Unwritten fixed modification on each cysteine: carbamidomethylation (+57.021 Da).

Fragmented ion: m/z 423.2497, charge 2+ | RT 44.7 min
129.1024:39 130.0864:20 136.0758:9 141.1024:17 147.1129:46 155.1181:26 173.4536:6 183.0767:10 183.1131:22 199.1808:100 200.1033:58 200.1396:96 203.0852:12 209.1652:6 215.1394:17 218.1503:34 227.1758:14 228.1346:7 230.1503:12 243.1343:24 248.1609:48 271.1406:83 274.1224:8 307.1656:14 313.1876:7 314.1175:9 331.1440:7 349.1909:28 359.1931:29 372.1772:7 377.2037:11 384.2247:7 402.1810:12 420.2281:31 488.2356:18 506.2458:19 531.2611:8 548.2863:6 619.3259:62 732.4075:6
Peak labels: 129.1024: y1-H2O; 130.0864: y1-NH3; 147.1129: y1; 199.1808: a2; 200.1396: y2-H2O; 209.1652: b2-H2O; 218.1503: y2; 227.1758: b2; 271.1406: int(AQA); 274.1224: int(AMA); 313.1876: int(IAQ); 331.1440: int(QAM); 349.1909: y3; 384.2247: int(IAQA); 402.1810: int(AQAM); 420.2281: y4; 531.2611: y5-NH3; 548.2863: y5; 619.3259: y6; 732.4075: y7
Match: LIAQAMAK
Confidence: high
Chemical formula: C37H68N10O10S
Calculated monoisotopic mass: 844.4841 Da
Explained intensity: 62%
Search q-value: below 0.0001
Source protein: Chaperonin GroEL (groEL, Q8R5X7)
Location: 159-166
Organism: Fusobacterium nucleatum
Order not shown by the fragments: none

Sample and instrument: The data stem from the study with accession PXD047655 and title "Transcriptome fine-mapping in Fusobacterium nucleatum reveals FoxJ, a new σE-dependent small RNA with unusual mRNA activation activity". The sample was obtained from Fusobacterium nucleatum subsp. nucleatum ATCC 23726. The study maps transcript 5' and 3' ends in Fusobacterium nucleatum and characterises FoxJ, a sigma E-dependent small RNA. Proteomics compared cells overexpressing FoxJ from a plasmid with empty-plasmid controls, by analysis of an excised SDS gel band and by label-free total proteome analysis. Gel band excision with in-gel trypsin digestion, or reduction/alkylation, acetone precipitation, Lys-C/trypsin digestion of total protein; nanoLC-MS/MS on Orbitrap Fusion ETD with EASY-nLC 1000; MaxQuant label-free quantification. Sample details: strain: ATCC 23726; material: cells; genome: NZ_CP028109.1. The digesting enzyme was trypsin. For these measurements the instrument was Orbitrap Fusion and fragmentation was done by HCD.